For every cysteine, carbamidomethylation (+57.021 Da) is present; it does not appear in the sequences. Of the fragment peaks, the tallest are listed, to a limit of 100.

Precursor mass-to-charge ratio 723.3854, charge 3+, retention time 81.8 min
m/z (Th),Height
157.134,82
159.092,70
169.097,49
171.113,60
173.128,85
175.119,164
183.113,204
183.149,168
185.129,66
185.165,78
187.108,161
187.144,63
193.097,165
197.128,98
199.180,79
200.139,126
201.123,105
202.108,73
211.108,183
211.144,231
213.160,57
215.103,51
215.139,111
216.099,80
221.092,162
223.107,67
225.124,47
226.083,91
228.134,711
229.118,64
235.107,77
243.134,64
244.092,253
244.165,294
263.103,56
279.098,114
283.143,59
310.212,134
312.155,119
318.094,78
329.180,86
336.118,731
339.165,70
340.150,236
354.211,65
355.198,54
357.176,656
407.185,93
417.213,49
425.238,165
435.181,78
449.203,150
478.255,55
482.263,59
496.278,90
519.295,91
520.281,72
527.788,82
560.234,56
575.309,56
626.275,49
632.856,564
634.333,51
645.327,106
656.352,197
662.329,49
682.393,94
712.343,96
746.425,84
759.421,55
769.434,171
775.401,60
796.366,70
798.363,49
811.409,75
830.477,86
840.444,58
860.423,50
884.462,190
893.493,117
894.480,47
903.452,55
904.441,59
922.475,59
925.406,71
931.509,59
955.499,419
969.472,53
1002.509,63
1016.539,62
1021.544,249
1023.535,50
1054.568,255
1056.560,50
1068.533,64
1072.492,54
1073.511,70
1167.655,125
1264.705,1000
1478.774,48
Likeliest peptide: LNELGYDVPLVADIHFQPK
Match confidence: 0.99
Calculated mass: 2167.1314 Da; Error: +1.4 ppm; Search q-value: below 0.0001; Precursor neutral mass: 2167.134 Da
Matched peaks: [(171.113, "int(LG)"), (183.149, "int(PL-CO)"), (185.165, "int(LV-CO)"), (187.108, "int(DV-CO)"), (193.097, "int(GY-CO)"), (197.128, "int(VP)"), (200.139, "a(2)"), (201.123, "int(DI-CO)"), (211.108, "b(2)-NH3"), (211.144, "int(PL)"), (213.160, "int(LV)"), (215.103, "int(DV)"), (215.139, "int(EL-CO)"), (216.099, "int(NE-CO)"), (221.092, "int(GY)"), (225.124, "int(EL-H2O)"), (226.083, "int(NE-H2O)"), (228.134, "b(2)"), (229.118, "int(DI)"), (243.134, "int(EL)"), (244.092, "int(NE)"), (244.165, "y(2)"), (279.098, "int(YD)"), (310.212, "int(VPL)"), (312.155, "int(DVP)"), (329.180, "a(3)"), (336.118, "int(GYD)"), (339.165, "b(3)-H2O"), (340.150, "b(3)-NH3"), (354.211, "y(3)-H2O"), (355.198, "y(3)-NH3"), (357.176, "b(3)"), (425.238, "int(DVPL)"), (449.203, "int(LGYD)"), (478.255, "y(8) 2+"), (496.278, "int(PLVAD)"), (519.295, "y(4)"), (527.788, "y(9) 2+"), (632.856, "y(11) 2+"), (656.352, "y(5)"), (682.393, "y(12) 2+"), (769.434, "y(6)"), (884.462, "y(7)"), (904.441, "b(8)"), (955.499, "y(8)"), (1002.509, "b(18)-H2O 2+"), (1054.568, "y(9)"), (1167.655, "y(10)"), (1264.705, "y(11)")]

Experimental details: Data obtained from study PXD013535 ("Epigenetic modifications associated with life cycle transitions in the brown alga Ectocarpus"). This one is from Ectocarpus siliculosus. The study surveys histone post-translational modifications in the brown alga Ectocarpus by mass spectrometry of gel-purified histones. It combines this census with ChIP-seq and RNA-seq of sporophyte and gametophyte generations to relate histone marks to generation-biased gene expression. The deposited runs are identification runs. Sample details: strain: Ec32; material: histones from isolated nuclei; extract: acid-extracted histones, SDS-PAGE gel band, protease digest. Peptides were generated by digestion with trypsin. Spectra were recorded on Q Exactive HF-X using HCD fragmentation.